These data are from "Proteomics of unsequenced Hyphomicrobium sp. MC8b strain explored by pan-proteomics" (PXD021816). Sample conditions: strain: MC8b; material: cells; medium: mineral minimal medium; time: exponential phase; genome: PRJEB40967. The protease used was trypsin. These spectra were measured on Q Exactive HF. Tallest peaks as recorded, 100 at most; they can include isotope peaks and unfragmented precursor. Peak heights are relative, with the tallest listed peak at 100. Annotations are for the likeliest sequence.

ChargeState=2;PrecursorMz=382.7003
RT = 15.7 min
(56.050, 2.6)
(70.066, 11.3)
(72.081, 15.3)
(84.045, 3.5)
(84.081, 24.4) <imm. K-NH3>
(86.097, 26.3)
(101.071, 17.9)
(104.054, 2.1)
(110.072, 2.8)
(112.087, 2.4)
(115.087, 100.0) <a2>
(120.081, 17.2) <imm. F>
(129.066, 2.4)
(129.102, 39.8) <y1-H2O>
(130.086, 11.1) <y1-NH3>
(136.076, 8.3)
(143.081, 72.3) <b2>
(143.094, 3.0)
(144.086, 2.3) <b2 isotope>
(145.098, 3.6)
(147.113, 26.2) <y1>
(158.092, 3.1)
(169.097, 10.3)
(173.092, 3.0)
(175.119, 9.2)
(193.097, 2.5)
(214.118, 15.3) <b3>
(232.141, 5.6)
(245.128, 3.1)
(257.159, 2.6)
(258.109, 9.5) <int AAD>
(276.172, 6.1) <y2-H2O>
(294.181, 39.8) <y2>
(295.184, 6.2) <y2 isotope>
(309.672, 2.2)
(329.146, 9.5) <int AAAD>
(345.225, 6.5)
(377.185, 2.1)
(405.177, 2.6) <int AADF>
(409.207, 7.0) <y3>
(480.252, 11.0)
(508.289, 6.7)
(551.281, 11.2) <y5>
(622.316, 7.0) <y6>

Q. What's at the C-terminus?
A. K, lysine.

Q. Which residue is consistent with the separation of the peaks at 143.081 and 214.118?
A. Between the peaks lies a gap of 71.037, matching alanine (A), for which the residue mass is 71.037.

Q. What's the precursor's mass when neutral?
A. 763.386 Da, the result of (m/z minus 1.00728) times 2.

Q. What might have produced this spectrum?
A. AAAAADFK
Probability correct: 99%
Could also be: nothing close